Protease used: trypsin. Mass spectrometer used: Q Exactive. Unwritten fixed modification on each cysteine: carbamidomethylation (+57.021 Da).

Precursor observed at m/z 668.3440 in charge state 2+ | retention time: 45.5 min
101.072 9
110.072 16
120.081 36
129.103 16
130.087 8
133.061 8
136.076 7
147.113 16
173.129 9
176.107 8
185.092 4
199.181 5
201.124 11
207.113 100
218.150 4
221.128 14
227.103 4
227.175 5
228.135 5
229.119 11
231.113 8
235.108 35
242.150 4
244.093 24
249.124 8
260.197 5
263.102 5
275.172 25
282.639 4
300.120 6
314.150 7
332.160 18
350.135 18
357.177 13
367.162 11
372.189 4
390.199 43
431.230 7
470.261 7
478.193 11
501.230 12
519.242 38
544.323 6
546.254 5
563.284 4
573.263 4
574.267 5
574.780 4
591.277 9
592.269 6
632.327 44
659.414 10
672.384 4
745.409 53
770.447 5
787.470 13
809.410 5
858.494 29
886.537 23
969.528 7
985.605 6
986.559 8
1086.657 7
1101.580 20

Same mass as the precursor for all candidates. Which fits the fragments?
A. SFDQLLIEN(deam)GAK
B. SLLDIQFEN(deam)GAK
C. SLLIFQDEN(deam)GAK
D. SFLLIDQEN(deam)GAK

Choice A, SFDQLLIEN(deam)GAK.

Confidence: 0.99
Ion assignments: 147.113 y1, 218.150 y2, 275.172 y3, 390.199 y4, 519.242 y5, 632.327 y6, 745.409 y7, 858.494 y8, 986.559 y9, 1101.580 y10, 235.108 b2, 350.135 b3, 478.193 b4, 591.277 b5, 129.103 y1-H2O, 130.087 y1-NH3, 201.124 y2-NH3, 372.189 y4-H2O, 501.230 y5-H2O, 969.528 y9-NH3, 573.263 b5-H2O, 207.113 a2, 563.284 a5, 199.181 int LL-CO, 227.175 int LL, 242.150 int QL, 244.093 int DQ, 263.102 int FD, 357.177 int DQL, 470.261 int DQLL, 101.072 Imm-Q, 120.081 Imm-F